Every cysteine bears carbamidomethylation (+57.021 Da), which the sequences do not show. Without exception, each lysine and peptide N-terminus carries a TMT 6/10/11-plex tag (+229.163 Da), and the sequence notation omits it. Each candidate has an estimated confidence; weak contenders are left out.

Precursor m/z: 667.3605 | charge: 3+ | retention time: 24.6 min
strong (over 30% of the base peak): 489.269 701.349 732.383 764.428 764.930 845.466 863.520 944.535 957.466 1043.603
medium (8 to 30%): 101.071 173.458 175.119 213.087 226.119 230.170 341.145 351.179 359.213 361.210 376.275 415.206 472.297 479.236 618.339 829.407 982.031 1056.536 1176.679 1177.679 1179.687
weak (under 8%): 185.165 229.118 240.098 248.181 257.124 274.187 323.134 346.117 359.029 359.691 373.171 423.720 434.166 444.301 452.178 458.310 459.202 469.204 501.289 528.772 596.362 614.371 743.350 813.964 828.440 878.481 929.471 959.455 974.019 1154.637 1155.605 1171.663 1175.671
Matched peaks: 101.071 imm(Q), 175.119 y1, 213.087 int. PD, 226.119 int. QP, 230.170 cleaved tag, 257.124 int. QQ, 274.187 y2, 341.145 int. QPD, 346.117 int. NCA, 361.210 b1, 458.310 y4, 459.202 int. INCA, 469.204 int. QPDQ, 489.269 b2, 618.339 y5, 701.349 b4, 732.383 y6, 828.440 y7-17, 829.407 b5, 845.466 y7, 929.471 a6, 944.535 y8, 957.466 b6, 1043.603 y9, 1056.536 b7, 1154.637 y10-17, 1155.605 b8, 1171.663 y10
Interpretation: MQPDQQVVINCAIVR (confident)
Modified residues: only the fixed ones
Precursor error: +2.5 ppm
Backbone bonds with an ion: 12 of 14
Observed mass: 1999.060 Da
Stretches of unproven order: P3-D4, A12-I13

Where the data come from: Organism: Homo sapiens. Enzymatic digestion was performed using trypsin. Data were collected with HCD fragmentation on Orbitrap Fusion.